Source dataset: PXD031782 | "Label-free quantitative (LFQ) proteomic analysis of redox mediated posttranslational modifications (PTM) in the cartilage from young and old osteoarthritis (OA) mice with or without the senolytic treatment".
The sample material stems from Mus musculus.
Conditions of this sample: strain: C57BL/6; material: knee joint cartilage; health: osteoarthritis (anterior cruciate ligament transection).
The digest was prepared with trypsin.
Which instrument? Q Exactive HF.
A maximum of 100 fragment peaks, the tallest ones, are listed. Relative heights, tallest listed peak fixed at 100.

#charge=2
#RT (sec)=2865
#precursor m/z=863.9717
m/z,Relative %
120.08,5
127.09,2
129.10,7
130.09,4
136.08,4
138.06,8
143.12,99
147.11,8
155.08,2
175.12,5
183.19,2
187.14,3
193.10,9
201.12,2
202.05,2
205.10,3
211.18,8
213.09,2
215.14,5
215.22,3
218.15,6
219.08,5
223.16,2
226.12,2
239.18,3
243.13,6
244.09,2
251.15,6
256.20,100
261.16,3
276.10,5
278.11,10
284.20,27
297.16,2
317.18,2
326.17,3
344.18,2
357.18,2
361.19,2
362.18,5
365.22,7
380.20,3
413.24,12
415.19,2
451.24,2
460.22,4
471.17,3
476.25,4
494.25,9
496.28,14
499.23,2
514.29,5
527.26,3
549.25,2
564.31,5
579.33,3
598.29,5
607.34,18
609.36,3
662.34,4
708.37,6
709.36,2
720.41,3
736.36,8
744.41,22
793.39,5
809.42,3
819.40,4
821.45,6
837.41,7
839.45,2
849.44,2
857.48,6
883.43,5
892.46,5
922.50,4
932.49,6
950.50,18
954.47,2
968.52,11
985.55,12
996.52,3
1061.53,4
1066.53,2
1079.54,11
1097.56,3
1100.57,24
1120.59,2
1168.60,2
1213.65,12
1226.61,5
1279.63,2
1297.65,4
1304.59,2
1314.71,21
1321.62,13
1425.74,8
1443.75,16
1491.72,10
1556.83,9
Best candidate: [+57.0215]-LLETIDQLHLEFAK - strong
Modifications: carbamidomethylation on the N-terminus; Molecular formula: C79H127N19O24; Precursor mass error: -0.7 ppm; Explained intensity: 66%; Cleavages seen: 13 of 13; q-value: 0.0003; Protein: Alpha-actinin-2 (Actn2, Q9JI91); Residues: 510-523; Order taken from the database: none
Peak identities:
| m/z | ion |
|---|---|
| 120.08 | imm F |
| 129.10 | y1-H2O |
| 130.09 | y1-NH3 |
| 143.12 | a1 |
| 147.11 | y1 |
| 187.14 | internal-TI-CO |
| 201.12 | y2-NH3 |
| 215.14 | internal-TI |
| 218.15 | y2 |
| 223.16 | internal-LH-CO |
| 243.13 | internal-LE |
| 244.09 | internal-DQ |
| 251.15 | internal-LH |
| 256.20 | a2 |
| 284.20 | b2 |
| 326.17 | internal-LET-H2O |
| 344.18 | internal-LET |
| 357.18 | internal-IDQ |
| 362.18 | internal-HLE-H2O |
| 365.22 | y3 |
| 380.20 | internal-HLE |
| 413.24 | b3 |
| 476.25 | y4-H2O |
| 494.25 | y4 |
| 496.28 | b4-H2O |
| 514.29 | b4 |
| 527.26 | internal-HLEF |
| 607.34 | y5 |
| 609.36 | b5-H2O |
| 744.41 | y6 |
| 857.48 | y7 |
| 968.52 | y8-NH3 |
| 985.55 | y8 |
| 1100.57 | y9 |
| 1120.59 | b9 |
| 1213.65 | y10 |
| 1314.71 | y11 |
| 1425.74 | y12-H2O |
| 1443.75 | y12 |
| 1556.83 | y13 |